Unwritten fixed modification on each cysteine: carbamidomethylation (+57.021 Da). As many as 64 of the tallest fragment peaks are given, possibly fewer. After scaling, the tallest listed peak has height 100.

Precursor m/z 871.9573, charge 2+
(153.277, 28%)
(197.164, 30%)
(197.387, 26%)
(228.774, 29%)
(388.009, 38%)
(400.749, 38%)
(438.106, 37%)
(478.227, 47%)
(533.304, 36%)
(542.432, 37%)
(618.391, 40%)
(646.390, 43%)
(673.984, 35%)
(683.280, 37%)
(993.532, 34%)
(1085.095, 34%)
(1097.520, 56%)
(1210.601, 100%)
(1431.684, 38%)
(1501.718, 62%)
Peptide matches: {"KIAGYLGSNYVVESSR": 0.90}
Mods: none | Precursor mass error: +0.1 ppm | Share of listed intensity explained: 47% | Bonds covered: 4 of 15 | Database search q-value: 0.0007 | From protein: DNA topoisomerase 1 (topA, A0R5D9) | Position in protein: 28-43 | Organism: Mycolicibacterium smegmatis | Measured neutral mass: 1741.900 Da | Stretches of unproven order: K1-I2, A3-Y5, G7-V12, E13-R16
Ion assignments:
478.227	y4
533.304	b5
618.391	a6
646.390	b6
1097.520	y10
1210.601	y11
1501.718	y14

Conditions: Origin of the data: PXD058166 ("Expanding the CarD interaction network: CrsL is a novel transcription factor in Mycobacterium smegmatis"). Origin (species): Mycolicibacterium smegmatis. Sample conditions: material: cells; genotype: wild type (untagged); time: exponential phase (6 h); medium: Middlebrook 7H9 with 0.2% glycerol and 0.05% Tween 80; extract: anti-FLAG immunoprecipitation eluate. The peptides result from digestion with trypsin. Instrument = Orbitrap Fusion Lumos; fragmentation = HCD.